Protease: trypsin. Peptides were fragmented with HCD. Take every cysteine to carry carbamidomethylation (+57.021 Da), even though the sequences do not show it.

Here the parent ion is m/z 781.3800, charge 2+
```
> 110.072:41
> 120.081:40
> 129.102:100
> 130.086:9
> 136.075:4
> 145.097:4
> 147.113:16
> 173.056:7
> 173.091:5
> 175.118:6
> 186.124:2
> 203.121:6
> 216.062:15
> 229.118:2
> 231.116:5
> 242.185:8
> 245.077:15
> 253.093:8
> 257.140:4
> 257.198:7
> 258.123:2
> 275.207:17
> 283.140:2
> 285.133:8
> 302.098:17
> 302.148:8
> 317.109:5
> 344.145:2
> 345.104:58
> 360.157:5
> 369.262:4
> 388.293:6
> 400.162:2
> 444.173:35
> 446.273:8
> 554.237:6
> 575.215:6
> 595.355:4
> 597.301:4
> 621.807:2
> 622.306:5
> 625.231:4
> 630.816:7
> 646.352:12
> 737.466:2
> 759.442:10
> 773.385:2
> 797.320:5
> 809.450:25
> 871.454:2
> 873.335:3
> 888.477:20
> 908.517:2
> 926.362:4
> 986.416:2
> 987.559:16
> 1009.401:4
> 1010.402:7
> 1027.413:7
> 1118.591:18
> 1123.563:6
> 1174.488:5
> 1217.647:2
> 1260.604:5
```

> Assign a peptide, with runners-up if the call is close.
[+43.0058]-GDEVMVELAENGKK (99%)

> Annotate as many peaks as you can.
y1 = 147.11 | y2 = 275.21 | y4 = 446.27 | y6 = 646.35 | y7 = 759.44 | y8 = 888.48 | y9 = 987.56 | y10 = 1118.59 | y11 = 1217.65 | b2 = 216.06 | b3 = 345.10 | b4 = 444.17 | b5 = 575.22 | y1-H2O = 129.10 | y1-NH3 = 130.09 | y2-H2O = 257.20 | y8-NH3 = 871.45 | a3 = 317.11 | int(DEV) = 344.15 | int(EVM) = 360.16

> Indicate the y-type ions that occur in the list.
y1, y2, y4, y6, y7, y8, y9, y10 and y11.